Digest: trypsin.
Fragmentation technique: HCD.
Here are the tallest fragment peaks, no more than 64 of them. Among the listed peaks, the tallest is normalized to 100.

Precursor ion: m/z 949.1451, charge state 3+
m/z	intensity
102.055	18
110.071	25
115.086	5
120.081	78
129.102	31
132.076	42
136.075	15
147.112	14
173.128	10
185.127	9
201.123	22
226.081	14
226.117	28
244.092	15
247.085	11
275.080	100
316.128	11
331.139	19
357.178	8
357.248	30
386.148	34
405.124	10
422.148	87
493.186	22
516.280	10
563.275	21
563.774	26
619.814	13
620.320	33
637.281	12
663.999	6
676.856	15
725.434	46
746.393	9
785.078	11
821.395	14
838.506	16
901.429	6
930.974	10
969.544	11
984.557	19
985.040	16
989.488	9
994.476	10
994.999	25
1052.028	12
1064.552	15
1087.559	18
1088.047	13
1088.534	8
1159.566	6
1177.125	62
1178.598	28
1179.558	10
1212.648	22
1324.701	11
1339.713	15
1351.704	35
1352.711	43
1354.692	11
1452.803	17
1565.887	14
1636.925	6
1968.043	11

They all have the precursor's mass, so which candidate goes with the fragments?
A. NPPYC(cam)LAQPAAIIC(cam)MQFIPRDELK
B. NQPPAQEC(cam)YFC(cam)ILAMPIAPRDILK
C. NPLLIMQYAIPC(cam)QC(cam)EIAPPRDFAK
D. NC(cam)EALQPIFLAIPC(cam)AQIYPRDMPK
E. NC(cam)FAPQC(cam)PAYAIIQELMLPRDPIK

E
Matched b and y ions stand at 1 for A, 2 for B, 2 for C, 3 for D and 15 for E.

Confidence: 99%
Fragment matches: 147.112: y1, 357.248: y3, 725.434: y6, 838.506: y7, 969.544: y8, 1452.803: y12, 1565.887: y13, 1636.925: y14, 984.557: y17^2, 1064.552: y18^2, 1177.125: y20^2, 1212.648: y21^2, 275.080: b2, 422.148: b3, 493.186: b4, 129.102: y1-18, 405.124: b3-17, 247.085: a2, 185.127: int AI, 226.117: int PQ, 386.148: int PQC(cam), 516.280: int PAYAI, 102.055: imm. E, 120.081: imm. F, 136.075: imm. Y